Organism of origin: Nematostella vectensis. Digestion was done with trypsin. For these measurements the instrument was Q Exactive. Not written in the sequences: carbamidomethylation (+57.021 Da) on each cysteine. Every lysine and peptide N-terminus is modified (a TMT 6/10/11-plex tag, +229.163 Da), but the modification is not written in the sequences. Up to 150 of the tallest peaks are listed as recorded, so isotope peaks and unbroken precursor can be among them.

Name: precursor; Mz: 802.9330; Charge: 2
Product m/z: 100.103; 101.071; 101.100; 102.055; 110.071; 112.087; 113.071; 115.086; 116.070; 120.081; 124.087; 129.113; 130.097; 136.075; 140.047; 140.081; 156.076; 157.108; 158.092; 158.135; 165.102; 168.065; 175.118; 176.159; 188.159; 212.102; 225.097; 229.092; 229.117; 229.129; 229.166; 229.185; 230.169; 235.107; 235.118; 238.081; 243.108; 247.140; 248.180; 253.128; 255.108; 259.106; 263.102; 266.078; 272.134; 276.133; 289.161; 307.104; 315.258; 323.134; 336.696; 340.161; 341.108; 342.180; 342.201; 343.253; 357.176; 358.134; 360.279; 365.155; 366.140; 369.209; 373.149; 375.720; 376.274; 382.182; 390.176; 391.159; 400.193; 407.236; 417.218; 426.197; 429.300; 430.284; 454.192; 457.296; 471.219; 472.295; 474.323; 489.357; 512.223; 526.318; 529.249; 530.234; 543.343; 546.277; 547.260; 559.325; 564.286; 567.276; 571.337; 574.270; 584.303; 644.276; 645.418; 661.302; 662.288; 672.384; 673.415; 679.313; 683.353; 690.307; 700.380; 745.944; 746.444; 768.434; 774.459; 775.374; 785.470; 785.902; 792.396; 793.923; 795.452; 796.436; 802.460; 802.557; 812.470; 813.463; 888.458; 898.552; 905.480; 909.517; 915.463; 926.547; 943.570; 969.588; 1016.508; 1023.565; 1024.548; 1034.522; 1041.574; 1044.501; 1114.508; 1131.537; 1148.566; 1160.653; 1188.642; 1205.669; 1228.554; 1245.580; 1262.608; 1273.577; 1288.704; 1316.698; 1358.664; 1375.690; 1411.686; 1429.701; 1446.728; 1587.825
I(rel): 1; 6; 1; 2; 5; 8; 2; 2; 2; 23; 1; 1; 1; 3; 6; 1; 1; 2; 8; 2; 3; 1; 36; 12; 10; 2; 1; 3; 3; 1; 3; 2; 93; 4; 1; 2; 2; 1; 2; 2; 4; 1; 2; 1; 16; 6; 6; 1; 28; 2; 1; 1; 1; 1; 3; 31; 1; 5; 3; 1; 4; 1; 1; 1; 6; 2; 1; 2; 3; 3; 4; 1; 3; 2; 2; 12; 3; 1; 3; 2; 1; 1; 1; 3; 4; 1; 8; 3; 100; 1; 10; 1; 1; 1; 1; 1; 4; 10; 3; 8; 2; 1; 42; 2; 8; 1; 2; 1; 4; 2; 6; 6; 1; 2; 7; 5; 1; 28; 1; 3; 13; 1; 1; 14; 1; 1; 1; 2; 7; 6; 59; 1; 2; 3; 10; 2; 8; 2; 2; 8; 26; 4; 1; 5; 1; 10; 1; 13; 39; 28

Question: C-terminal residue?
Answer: R, that is, arginine.

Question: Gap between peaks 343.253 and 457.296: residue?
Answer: The separation is 114.043, consistent with asparagine (N) at residue mass 114.043.

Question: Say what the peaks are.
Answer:
m/z 101.071: immonium Q
m/z 102.055: immonium E
m/z 112.087: immonium R-17
m/z 120.081: immonium F
m/z 129.113: immonium R
m/z 157.108: y1-18
m/z 158.092: y1-17
m/z 175.118: y1
m/z 229.092: int. NN
m/z 229.117: int. LD
m/z 230.169: whole tag
m/z 235.107: int. DF-28
m/z 243.108: int. QN
m/z 263.102: int. DF
m/z 272.134: y2-17
m/z 276.133: int. FQ
m/z 289.161: y2
m/z 315.258: a1
m/z 340.161: y5^2
m/z 342.201: int. LLD
m/z 343.253: b1
m/z 357.176: int. NEL
m/z 358.134: int. NNE
m/z 390.176: int. FQN
m/z 391.159: int. DFQ
m/z 400.193: y3-17
m/z 417.218: y3
m/z 429.300: a2
m/z 457.296: b2
m/z 471.219: int. NNEL
m/z 543.343: a3
m/z 546.277: y4-18
m/z 547.260: y4-17
m/z 564.286: y4
m/z 571.337: b3
m/z 661.302: y5-18
m/z 662.288: y5-17
m/z 672.384: a4
m/z 679.313: y5
m/z 683.353: b4-17
m/z 700.380: b4
m/z 775.374: y6-17
m/z 785.470: a5
m/z 792.396: y6
m/z 793.923: p-18^2
m/z 795.452: b5-18
m/z 796.436: b5-17
m/z 813.463: b5
m/z 888.458: y7-17
m/z 898.552: a6
m/z 905.480: y7
m/z 909.517: b6-17
m/z 926.547: b6
m/z 1016.508: y8-18
m/z 1023.565: b7-18
m/z 1024.548: b7-17
m/z 1034.522: y8
m/z 1041.574: b7
m/z 1131.537: y9-17
m/z 1148.566: y9
m/z 1160.653: a8
m/z 1188.642: b8
m/z 1245.580: y10-17
m/z 1262.608: y10
m/z 1288.704: a9
m/z 1316.698: b9

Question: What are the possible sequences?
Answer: {"INNELLDFQNR": "firm"}

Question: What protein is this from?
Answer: AAA+ ATPase domain-containing protein (NEMVEDRAFT_v1g135061, A7SWB3), residues 729 to 739; number of other genes with the same peptide: 1.